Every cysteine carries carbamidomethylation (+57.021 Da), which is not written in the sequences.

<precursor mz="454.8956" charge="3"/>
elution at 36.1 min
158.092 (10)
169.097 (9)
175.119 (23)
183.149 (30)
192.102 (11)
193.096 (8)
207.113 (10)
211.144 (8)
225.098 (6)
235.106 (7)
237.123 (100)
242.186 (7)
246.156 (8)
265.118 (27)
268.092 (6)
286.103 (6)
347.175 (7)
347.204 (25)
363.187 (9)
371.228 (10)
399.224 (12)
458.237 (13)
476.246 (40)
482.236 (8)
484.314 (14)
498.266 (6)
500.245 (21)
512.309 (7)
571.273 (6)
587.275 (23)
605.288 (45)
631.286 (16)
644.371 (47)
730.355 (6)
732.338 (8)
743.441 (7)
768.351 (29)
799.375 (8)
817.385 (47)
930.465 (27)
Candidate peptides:
  TYAPLSVMHSEK [99%]
Modified residues: none | Molecular formula: C60H95N15O19S | Mass error: +0.0 ppm | Cleavages seen: 7 of 11 | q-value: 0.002 | Precursor neutral mass: 1361.665 Da | Cleavage: one end was not made by the enzyme | Order taken from the database: T1-Y2, A3-P4, S10-K12
Peaks accounted for: 363.187 is y3 +SEK | 500.245 is y4 +H | 631.286 is y5 +M | 730.355 is y6 +V | 817.385 is y7 +S | 930.465 is y8 +L | 265.118 is b2 +TY | 482.236 is y4-18 | 799.375 is y7-18 | 237.123 is a2

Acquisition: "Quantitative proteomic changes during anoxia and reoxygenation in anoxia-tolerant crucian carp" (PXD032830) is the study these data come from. Sample conditions: organism: Carassius carassius. Proteins were proteolysed with trypsin. The spectra were recorded on Q Exactive.